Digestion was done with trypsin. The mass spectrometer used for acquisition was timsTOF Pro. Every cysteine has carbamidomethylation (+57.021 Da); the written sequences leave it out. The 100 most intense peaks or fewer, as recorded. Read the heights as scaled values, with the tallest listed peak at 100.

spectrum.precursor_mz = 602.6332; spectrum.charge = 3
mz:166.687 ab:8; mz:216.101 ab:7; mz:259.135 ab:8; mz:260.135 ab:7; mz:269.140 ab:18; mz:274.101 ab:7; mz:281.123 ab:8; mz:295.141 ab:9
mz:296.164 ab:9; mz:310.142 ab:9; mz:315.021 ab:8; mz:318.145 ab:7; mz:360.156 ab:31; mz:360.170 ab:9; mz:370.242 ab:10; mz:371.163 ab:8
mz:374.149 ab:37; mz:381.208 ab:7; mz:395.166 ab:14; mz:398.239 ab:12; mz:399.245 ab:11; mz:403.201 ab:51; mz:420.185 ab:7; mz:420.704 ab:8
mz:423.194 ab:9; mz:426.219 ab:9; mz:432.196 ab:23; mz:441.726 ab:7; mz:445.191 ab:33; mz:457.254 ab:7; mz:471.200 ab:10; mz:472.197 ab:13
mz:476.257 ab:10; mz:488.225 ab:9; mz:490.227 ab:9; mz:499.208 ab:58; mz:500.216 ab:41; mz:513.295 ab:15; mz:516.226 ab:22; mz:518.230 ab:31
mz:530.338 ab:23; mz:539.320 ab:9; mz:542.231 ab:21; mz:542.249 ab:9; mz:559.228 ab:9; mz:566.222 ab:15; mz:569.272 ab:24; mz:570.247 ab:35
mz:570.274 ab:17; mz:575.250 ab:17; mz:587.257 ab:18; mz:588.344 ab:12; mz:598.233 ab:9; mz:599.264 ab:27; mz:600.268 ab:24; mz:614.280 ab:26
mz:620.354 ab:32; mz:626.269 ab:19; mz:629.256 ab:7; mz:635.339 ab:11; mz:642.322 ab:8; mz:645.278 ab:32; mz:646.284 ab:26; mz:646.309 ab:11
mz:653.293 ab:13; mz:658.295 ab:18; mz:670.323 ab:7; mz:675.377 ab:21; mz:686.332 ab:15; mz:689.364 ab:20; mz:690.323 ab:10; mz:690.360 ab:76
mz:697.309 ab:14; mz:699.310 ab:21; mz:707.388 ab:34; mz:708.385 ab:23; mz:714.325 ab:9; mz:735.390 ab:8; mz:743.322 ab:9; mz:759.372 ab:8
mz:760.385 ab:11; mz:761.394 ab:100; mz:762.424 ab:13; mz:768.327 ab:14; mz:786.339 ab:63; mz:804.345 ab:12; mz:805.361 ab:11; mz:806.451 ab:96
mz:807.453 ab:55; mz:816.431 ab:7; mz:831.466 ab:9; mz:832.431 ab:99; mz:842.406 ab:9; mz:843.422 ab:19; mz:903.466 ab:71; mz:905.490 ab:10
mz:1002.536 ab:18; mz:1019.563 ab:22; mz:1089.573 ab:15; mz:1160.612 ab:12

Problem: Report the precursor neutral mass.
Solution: Using (m/z − 1.00728) × 3, the mass is 1804.878 Da.

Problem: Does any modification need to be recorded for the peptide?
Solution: Modifications to report: none.

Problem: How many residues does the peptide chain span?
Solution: Residues: 18.

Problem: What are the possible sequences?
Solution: NTAPDFASVAAACNVAVK - 99%

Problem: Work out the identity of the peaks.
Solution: b2 = 216.10 | a3 = 259.14 | internal PDF = 360.16 | internal CNV = 374.15 | y7^2+ = 381.21 | b5 = 499.21 | y5-NH3 = 513.30 | y5 = 530.34 | b6-NH3 = 629.26 | y6 = 690.36 | b7-H2O = 699.31 | y15^2+ = 760.39 | y7 = 761.39 | b8-H2O = 786.34 | b8 = 804.35 | y8 = 832.43 | y9 = 903.47 | y10 = 1002.54 | y11 = 1089.57 | y12 = 1160.61
Probable second peptide in the scan: LANVVSGFQLR (2+), giving b4 = 398.24 | y5 = 620.35 | y6 = 707.39 | y7 = 806.45 | y9 = 1019.56